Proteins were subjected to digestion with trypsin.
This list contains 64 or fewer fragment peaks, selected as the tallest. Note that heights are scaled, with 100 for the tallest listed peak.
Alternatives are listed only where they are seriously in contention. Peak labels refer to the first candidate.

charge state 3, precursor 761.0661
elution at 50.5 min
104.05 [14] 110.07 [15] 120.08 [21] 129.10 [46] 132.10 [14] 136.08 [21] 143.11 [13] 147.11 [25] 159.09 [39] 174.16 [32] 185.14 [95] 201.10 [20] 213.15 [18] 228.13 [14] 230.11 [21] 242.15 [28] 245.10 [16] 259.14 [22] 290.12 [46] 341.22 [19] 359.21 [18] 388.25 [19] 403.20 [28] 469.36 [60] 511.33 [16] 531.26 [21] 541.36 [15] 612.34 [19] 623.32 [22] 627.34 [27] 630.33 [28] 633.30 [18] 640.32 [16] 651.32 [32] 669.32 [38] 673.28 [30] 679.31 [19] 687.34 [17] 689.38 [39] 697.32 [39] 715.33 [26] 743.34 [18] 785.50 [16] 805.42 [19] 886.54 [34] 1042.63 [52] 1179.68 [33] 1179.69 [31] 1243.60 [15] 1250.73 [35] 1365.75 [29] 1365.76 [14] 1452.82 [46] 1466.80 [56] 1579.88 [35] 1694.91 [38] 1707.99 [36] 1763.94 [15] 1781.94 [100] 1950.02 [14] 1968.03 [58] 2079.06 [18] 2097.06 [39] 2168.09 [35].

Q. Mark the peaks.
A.
147.11,y1+ +K
388.25,y4+ +AGL
785.50,y9+
886.54,y10+ +T
1042.63,y12+ +GV
1179.68,y13+ +H
1250.73,y14+ +A
1365.75,y15+ +N[Deamidated]
1466.80,y16+ +T
1579.88,y17+ +I
1694.91,y18+ +D
1781.94,y19+ +S
1968.03,y20+ +W
2097.06,y21+ +E
2168.09,y22+ +A
1763.94,y19-H2O+
1950.02,y20-H2O+
2079.06,y21-H2O+
228.13,internal VAG
242.15,internal AGI
341.22,internal AGIV
110.07,H immonium
159.09,W immonium

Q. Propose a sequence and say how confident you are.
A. IAEWSDITN[Deamidated]AHGVTGAGIVAGLK
Estimated confidence: confident, 98%

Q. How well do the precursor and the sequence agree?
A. The calculated value is m/z 761.0656, and the resulting error is +0.6 ppm.

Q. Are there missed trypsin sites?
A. None.

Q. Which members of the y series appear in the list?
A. y1, y4, y9, y10, y12, y13, y14, y15, y16, y17, y18, y19, y20, y21 and y22.